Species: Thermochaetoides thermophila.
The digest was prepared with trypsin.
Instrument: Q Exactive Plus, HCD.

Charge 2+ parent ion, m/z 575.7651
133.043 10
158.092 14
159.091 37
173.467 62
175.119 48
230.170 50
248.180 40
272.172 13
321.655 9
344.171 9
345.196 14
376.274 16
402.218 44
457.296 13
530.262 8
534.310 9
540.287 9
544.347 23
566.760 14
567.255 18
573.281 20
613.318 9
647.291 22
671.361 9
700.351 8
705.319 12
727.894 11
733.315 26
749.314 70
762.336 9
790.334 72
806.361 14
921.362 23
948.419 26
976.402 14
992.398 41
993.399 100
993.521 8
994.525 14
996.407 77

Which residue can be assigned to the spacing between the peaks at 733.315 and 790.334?
Peak-to-peak difference 57.019; matches glycine (G), residue mass 57.021.

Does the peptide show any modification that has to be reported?
Yes. The peptide carries the following: a TMT 6/10/11-plex tag on the N-terminus and carbamidomethylation on C5.

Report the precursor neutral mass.
With 1.00728 as the proton mass, (m/z − 1.00728) × 2 = 1149.516 Da.

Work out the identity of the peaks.
y1 at 175.12 | y6 at 749.31 | b2 at 402.22 | b4 at 573.28 | b5 at 733.32 | b6 at 790.33 | y1-NH3 at 158.09 | y2-NH3 at 344.17 | a5 at 705.32 | a6 at 762.34 | precursor-H2O²⁺ at 566.76 | precursor-NH3²⁺ at 567.26 | C(cam) immonium at 133.04 | W immonium at 159.09 | cleaved tag at 230.17

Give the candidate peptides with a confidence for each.
[+229.1629]-GDGNC[+57.0215]GWR (0.99)

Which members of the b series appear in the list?
b2, b4, b5 and b6.

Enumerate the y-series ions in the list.
y1 and y6.